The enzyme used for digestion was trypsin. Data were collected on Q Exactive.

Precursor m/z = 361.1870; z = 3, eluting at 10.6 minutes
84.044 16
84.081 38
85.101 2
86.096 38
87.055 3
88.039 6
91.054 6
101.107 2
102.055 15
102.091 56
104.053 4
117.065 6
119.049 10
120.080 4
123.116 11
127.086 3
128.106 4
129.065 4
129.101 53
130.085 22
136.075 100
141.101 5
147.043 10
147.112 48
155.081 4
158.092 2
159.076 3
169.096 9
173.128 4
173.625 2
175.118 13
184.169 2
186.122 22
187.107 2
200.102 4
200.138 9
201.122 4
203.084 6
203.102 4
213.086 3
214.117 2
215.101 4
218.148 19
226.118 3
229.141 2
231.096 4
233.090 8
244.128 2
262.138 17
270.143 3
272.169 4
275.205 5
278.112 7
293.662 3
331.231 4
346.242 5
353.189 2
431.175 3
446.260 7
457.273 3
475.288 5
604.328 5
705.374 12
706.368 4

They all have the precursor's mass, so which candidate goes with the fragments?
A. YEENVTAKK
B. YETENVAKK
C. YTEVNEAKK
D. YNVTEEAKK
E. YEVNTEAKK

Candidate D: YNVTEEAKK.

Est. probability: 0.99
Peaks accounted for: {"Imm-Y": 136.075, "y1-H2O": 129.101, "y1": 147.112, "Imm-K-NH3": 84.081, "y1-NH3": 130.085, "Imm-E-H2O": 84.044, "Imm-E": 102.055, "y6": 705.374, "b2": 278.112, "y5": 604.328, "y4": 475.288, "y2": 275.205, "y3": 346.242, "internal TEEA": 431.175, "y4-H2O": 457.273, "Imm-N": 87.055, "y5-H2O 2+": 293.662, "y6 2+": 353.189, "Imm-K": 101.107, "y3 2+": 173.625, "y4-H2O 2+": 229.141}